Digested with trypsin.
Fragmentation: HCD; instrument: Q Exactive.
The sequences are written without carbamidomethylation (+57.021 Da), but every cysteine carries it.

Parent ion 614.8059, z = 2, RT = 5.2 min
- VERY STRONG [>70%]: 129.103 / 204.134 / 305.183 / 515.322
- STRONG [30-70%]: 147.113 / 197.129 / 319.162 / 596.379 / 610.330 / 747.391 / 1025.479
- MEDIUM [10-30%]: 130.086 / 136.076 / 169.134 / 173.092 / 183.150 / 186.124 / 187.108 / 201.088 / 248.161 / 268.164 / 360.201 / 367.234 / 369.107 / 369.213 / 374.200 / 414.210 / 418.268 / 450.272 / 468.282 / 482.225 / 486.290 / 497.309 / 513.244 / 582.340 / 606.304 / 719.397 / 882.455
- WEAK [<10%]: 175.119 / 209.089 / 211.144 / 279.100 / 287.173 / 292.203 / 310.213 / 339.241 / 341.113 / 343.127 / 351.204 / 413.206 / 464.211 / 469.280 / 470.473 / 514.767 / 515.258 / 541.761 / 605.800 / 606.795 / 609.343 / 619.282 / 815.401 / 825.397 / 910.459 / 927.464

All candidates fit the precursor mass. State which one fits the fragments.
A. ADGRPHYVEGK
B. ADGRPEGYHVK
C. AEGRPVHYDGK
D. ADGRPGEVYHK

C (AEGRPVHYDGK). Per candidate, the matched b and y ions number 5 for A, 2 for B, 16 for C and 2 for D.

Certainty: 0.99
Annotated peaks:
* 147.113 = y1
* 204.134 = y2
* 319.162 = y3
* 482.225 = y4
* 619.282 = y5
* 815.401 = y7
* 514.767 = y9²⁺
* 201.088 = b2
* 414.210 = b4
* 610.330 = b6
* 747.391 = b7
* 374.200 = b7²⁺
* 910.459 = b8
* 1025.479 = b9
* 513.244 = b9²⁺
* 541.761 = b10²⁺
* 129.103 = y1-H2O
* 130.086 = y1-NH3
* 186.124 = y2-H2O
* 187.108 = y2-NH3
* 464.211 = y4-H2O
* 173.092 = a2
* 582.340 = a6
* 719.397 = a7
* 882.455 = a8
* 605.800 = prec-H2O²⁺
* 169.134 = internal PV-CO
* 197.129 = internal PV
* 279.100 = internal YD
* 136.076 = immonium Y
* 606.304 = prec-H2O²⁺ 13C